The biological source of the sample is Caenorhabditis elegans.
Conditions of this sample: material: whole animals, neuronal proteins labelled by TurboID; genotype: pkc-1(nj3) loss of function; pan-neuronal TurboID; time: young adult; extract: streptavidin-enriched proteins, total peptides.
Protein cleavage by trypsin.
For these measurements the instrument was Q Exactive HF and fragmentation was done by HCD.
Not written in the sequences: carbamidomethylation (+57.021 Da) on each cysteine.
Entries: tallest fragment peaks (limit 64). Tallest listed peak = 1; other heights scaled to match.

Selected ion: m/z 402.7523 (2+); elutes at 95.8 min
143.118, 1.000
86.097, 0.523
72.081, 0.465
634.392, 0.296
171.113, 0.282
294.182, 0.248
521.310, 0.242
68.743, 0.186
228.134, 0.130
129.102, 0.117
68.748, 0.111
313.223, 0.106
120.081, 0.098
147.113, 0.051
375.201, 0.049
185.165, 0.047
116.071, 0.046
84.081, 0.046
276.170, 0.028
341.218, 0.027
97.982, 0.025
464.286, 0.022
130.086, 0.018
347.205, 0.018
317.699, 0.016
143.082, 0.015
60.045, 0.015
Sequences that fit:
1. AVIGGIFK (confidence 99%)
Modified residues: none
Chemical formula: C39H65N9O9
Calculated monoisotopic mass: 803.4905 Da
Intensity explained: 89%
Bonds covered: 5 of 7
Taxon: Caenorhabditis elegans
Peak assignments: 72.081 -> immonium V, 84.081 -> immonium K-NH3, 86.097 -> immonium L/I, 120.081 -> immonium F, 129.102 -> y1-H2O, 130.086 -> y1-NH3, 143.118 -> a2, 147.113 -> y1, 171.113 -> b2, 228.134 -> int(IGG), 276.170 -> y2-H2O, 294.182 -> y2, 313.223 -> a4, 317.699 -> y6++, 341.218 -> b4, 375.201 -> int(GGIF), 464.286 -> y4, 521.310 -> y5, 634.392 -> y6